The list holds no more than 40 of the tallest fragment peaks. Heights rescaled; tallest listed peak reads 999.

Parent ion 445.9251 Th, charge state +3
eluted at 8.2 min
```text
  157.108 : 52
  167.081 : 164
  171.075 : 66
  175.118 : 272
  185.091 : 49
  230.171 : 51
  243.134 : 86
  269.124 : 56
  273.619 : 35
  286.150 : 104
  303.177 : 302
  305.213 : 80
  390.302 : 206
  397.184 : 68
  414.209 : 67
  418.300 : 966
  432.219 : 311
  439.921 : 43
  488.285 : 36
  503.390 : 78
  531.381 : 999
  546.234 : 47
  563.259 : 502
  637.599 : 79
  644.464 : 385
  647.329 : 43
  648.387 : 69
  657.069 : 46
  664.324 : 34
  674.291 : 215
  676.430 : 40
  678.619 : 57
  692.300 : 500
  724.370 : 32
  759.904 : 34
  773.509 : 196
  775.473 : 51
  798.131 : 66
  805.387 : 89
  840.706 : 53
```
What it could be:
  [+304.2071]-LLIEMEQR (99%)
Modified residues: a TMTpro tag on the N-terminus | Molecular formula: C52[13C]7H103N13[15N]2O17S | Theoretical neutral mass: 1334.7553 Da | Mass error: -1.3 ppm | Matched intensity: 84% | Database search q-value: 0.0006 | Protein match: Creatine kinase B-type (CKB, P12277) | Taxon: Homo sapiens | Precursor neutral mass: 1334.753 Da
Fragment assignments: 157.108 [y1-H2O], 175.118 [y1], 243.134 [int IE], 273.619 [y4-NH3^2+], 286.150 [y2-NH3], 303.177 [y2], 305.213 [tag ion], 390.302 [a1], 414.209 [y3-H2O], 418.300 [b1], 432.219 [y3], 439.921 [precursor-H2O^3+], 503.390 [a2], 531.381 [b2], 546.234 [y4-NH3], 563.259 [y4], 644.464 [b3], 674.291 [y5-H2O], 692.300 [y5], 773.509 [b4], 805.387 [y6]

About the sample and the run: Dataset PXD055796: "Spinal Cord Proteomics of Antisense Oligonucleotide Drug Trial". The sample was sourced from Homo sapiens. The digest was prepared with trypsin. Which instrument and fragmentation? Orbitrap Astral and HCD.